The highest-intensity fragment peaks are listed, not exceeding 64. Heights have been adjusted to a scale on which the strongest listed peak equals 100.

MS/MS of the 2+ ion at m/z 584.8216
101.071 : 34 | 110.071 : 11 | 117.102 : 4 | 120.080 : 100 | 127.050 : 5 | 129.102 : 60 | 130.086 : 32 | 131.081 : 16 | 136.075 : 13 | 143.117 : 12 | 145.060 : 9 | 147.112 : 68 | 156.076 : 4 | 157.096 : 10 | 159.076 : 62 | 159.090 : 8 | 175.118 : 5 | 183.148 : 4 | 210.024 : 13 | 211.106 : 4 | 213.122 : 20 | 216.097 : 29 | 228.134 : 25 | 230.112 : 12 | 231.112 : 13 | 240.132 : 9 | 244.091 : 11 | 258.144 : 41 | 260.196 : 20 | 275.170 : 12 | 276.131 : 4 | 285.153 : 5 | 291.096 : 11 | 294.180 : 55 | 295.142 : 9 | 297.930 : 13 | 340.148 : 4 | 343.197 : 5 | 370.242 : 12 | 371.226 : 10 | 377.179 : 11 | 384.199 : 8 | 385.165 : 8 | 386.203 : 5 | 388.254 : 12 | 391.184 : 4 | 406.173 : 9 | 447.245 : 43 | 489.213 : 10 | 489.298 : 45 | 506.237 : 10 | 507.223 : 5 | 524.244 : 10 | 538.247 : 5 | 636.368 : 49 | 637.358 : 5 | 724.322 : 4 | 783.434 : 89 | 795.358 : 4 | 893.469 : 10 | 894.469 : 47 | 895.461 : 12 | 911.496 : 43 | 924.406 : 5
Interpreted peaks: 147.112 (y1+); 260.196 (y2+); 388.254 (y3+); 489.298 (y4+); 636.368 (y5+); 783.434 (y6+); 911.496 (y7+); 159.076 (b2+); 258.144 (b3+); 386.203 (b4+); 129.102 (y1-H2O+); 130.086 (y1-NH3+); 370.242 (y3-H2O+); 371.226 (y3-NH3+); 894.469 (y7-NH3+); 447.245 (y7-H2O++); 240.132 (b3-H2O+); 131.081 (a2+); 157.096 (int GV); 228.134 (int VQ); 230.112 (int TQ); 276.131 (int QF); 285.153 (int GVQ); 295.142 (int FF); 343.197 (int TQI); 377.179 (int FTQ); 524.244 (int QFFT); 101.071 (Q immonium); 120.080 (F immonium)
Call: TGVQFFTQIK
Confidence: very high
Intensity explained: 71%; Bond coverage: 8 of 9; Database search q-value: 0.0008; Protein match: Probable methylmalonate-semialdehyde/malonate-semialdehyde dehydrogenase [acylating], mitochondrial (mmsdh, Q54I10); Residues: 492-501; Order taken from the database: T1-G2

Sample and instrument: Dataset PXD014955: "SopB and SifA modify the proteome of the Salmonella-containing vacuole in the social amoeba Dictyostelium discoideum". Species in the dataset: Dictyostelium discoideum and Salmonella enterica subsp. enterica serovar Typhimurium str. 14028S. Sample details: fraction: gel slice 5. The enzyme used for digestion was trypsin. Precursors were fragmented using HCD; instrument: Q Exactive.